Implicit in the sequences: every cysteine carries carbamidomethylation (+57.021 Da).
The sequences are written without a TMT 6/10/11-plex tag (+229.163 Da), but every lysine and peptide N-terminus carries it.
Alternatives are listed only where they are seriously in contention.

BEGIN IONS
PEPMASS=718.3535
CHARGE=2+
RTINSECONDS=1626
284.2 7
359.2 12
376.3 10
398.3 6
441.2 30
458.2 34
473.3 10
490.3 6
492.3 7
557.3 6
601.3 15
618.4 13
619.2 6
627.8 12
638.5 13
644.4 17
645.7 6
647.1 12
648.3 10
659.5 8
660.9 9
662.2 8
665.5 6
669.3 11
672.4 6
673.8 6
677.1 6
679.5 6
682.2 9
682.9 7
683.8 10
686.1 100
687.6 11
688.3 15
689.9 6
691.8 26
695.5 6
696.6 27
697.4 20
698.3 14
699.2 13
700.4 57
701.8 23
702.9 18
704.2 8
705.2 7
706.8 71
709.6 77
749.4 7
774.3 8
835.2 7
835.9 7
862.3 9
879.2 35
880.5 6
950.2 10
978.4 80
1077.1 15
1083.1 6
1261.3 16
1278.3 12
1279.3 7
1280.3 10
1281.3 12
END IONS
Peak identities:
359.2 b1
458.2 y4
473.3 b2
557.3 y5
601.3 b3
688.3 a4
709.6 p-H2O 2+
835.2 y7
862.3 b5-NH3
879.2 b5
978.4 b6
1261.3 b9
Candidate: ENQDYVPGER (very strong)
Mods: only the fixed ones
Chemical formula: C58[13C]4H95N16[15N]O22
Theoretical neutral mass: 1434.6942 Da
Bonds covered: 6 of 9
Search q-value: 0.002
From protein: Plexin-B1 (PLXNB1, O43157)
Neutral mass: 1434.692 Da

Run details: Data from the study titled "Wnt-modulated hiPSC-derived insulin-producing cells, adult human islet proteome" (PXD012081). The sample originates from Homo sapiens. Sample details: run type: fraction series; material: hiPSC-derived pancreatic endocrine cells and adult pancreatic islets (mixed in TMT pool); extract: basic pH reversed-phase peptide fraction. Proteolysis: trypsin. Fragmentation was carried out by CID, with Orbitrap Fusion as the instrument. Low-resolution MS/MS; allow 0.5 m/z on fragment masses.